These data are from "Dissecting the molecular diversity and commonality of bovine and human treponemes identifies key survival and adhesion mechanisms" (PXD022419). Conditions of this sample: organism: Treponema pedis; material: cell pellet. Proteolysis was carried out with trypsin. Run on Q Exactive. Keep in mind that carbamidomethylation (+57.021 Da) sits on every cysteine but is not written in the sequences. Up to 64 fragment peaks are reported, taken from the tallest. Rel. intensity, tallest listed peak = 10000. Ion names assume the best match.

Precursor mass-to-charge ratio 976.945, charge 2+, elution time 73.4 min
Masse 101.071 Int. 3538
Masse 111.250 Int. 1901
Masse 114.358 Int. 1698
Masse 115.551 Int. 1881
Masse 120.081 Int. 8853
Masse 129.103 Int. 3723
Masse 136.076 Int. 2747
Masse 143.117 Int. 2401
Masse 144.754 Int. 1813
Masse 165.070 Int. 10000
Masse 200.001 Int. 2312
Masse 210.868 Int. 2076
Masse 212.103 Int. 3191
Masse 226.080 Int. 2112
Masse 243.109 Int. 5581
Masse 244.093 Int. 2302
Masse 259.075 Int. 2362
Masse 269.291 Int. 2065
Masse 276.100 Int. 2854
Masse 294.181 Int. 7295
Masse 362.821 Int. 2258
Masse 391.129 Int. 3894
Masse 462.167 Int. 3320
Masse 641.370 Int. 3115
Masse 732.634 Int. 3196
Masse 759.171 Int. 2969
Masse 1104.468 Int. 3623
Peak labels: 101.07 is immonium Q; 120.08 is immonium F; 129.10 is y1-18; 212.10 is b2-64; 259.08 is b2-17; 276.10 is b2; 294.18 is y2; 391.13 is b3; 462.17 is b4; 641.37 is y5
Leading candidate: M(ox)QDASFMAELGDFTVFK
Confidence: 0.90
Calculated mass: 1951.8696 Da
Backbone bonds with an ion: 5 of 16
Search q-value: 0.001